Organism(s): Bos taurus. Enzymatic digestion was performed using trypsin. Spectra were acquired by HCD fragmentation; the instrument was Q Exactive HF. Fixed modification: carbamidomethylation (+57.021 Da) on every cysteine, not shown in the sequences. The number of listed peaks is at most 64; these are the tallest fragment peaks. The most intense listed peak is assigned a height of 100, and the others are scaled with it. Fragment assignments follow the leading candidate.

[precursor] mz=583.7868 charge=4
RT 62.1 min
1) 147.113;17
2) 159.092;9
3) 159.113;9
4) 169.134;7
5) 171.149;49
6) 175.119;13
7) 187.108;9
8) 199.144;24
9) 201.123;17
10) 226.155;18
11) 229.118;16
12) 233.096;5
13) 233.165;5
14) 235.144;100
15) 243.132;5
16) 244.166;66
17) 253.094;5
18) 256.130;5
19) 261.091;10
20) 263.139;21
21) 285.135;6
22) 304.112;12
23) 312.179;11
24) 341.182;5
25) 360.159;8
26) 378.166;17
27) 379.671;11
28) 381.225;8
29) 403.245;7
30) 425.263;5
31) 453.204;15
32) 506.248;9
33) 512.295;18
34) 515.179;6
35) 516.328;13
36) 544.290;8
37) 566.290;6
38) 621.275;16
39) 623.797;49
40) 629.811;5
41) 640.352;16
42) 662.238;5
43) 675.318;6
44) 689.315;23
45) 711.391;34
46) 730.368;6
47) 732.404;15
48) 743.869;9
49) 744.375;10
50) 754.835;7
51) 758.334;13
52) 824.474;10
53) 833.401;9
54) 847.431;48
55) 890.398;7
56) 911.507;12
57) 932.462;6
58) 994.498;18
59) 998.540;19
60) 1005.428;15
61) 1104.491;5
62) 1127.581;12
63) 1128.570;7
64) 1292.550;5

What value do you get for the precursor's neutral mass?
A neutral mass of 2331.118 Da follows from (m/z − 1.00728) × 4.

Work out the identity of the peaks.
147.113  y1
159.092  immonium W
171.149  a2
199.144  b2
226.155  y2-H2O
244.166  y2
341.182  internal-PDK
381.225  y3
544.290  y4
566.290  internal-PDKPQ
730.368  y5
890.398  y6
1005.428  y7
1104.491  y8
1292.550  y10

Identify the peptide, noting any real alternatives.
VVYPDKPQLGMVDCWYHPK
Confidence: 99%
Probably co-isolated: YVDLMESSIAQSIHR, charge 3, m/z 583.63; its peaks: y1 175.119, b2 263.139, y2 312.179, b3 378.166, y3 425.263, y4 512.295, y5 640.352, y6 711.391, y7 824.474, y8 911.507, y9 998.540, y10 1127.581